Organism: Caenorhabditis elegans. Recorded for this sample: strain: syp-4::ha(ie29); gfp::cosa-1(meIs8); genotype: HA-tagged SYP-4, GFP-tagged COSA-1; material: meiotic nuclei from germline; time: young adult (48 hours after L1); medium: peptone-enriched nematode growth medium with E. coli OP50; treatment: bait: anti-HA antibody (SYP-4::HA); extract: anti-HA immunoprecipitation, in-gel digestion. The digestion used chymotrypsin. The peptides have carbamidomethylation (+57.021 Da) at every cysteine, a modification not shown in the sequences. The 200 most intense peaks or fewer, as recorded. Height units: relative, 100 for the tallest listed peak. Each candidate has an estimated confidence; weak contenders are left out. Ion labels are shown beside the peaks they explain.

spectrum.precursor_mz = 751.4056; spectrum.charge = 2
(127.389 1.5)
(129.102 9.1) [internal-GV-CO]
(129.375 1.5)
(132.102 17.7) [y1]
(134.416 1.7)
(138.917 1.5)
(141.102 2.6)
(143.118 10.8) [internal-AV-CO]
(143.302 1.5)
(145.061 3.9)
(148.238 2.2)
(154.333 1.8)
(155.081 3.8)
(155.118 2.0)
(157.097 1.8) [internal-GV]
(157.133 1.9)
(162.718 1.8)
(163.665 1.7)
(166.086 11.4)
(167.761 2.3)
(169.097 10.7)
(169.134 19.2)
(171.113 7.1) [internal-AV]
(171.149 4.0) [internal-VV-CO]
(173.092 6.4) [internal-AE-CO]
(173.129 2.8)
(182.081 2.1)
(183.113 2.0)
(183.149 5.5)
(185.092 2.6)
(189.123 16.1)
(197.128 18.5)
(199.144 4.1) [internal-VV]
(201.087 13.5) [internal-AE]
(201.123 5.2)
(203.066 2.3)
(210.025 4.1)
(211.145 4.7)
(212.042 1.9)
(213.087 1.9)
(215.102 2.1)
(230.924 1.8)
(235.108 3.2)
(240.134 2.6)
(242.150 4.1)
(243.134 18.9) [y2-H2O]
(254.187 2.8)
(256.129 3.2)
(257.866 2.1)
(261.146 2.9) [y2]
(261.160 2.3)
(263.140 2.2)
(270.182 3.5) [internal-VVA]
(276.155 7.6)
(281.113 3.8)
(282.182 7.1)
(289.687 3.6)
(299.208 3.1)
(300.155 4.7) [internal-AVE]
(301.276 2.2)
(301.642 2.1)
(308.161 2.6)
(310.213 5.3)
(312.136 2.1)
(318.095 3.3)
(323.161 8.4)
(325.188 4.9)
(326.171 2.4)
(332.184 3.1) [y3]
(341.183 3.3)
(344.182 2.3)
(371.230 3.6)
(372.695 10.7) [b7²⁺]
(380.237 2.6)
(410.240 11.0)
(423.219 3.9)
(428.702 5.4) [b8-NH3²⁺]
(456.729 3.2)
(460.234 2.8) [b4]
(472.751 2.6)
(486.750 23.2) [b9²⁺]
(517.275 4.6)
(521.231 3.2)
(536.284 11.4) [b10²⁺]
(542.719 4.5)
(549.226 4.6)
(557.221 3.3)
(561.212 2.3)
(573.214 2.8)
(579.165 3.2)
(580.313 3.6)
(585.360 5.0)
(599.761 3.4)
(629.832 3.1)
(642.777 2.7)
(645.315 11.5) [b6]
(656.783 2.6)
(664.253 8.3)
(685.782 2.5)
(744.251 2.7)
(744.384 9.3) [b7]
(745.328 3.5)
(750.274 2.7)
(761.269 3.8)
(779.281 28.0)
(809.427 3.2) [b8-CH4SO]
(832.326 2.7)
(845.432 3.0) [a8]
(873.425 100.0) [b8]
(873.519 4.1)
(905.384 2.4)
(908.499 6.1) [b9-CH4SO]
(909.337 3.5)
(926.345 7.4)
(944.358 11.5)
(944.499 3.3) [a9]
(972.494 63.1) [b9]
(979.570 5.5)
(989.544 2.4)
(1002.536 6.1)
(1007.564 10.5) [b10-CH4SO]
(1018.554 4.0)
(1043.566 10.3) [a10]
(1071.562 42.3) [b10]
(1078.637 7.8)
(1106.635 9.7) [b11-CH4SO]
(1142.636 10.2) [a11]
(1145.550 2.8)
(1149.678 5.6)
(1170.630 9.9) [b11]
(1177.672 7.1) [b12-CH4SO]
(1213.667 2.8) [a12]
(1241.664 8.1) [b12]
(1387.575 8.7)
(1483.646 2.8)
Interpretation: RGVM(ox)NAVEVVVAEL, 99%
Modifications: oxidation on M4; Molecular formula: C64H112N18O21S; Calculated monoisotopic mass: 1500.7970 Da; Precursor error: -0.2 ppm; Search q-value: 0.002; Source protein: Chaperonin homolog Hsp-60, mitochondrial (hsp-60, P50140); Protein's organism: Caenorhabditis elegans; Precursor neutral mass: 1500.797 Da; Cleavage: one end was not made by the enzyme; Residues the ladder does not order: R1-M4, N5-A6